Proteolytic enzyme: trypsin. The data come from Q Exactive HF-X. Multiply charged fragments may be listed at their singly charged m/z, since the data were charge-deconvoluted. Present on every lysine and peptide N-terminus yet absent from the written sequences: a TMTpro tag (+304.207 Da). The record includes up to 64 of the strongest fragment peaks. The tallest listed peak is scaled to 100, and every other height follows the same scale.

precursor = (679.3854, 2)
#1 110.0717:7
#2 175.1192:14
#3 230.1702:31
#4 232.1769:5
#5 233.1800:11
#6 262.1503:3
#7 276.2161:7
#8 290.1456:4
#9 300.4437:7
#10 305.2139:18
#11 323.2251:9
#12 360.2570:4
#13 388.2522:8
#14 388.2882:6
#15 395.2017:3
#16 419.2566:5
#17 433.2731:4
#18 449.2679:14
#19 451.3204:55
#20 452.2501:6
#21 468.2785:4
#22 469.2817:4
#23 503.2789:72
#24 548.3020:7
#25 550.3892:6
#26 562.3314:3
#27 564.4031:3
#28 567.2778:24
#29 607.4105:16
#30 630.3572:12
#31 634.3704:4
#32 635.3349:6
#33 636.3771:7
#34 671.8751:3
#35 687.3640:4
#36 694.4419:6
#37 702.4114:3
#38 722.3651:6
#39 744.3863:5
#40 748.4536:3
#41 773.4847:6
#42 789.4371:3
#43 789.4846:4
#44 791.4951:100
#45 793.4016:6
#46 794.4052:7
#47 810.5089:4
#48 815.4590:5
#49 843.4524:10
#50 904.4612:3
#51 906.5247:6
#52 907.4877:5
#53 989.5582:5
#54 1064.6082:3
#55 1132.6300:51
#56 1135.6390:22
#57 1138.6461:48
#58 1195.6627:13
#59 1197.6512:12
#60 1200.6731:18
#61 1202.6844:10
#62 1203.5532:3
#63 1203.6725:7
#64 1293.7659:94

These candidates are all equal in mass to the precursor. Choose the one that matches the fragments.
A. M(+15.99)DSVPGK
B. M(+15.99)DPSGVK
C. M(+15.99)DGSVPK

M(+15.99)DPSGVK, option B. Matched b and y ions per candidate: 5 for A, 8 for B and 5 for C.

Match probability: 99%
Fragment ions:
305.2139 whole tag
451.3204 y(1)
452.2501 b(1)
503.2789 b(2)-CH4SO
550.3892 y(2)
567.2778 b(2)
607.4105 y(3)
687.3640 b(4)-CH4SO
694.4419 y(4)
744.3863 b(5)-CH4SO
773.4847 y(5)-H2O
791.4951 y(5)
843.4524 b(6)-CH4SO
906.5247 y(6)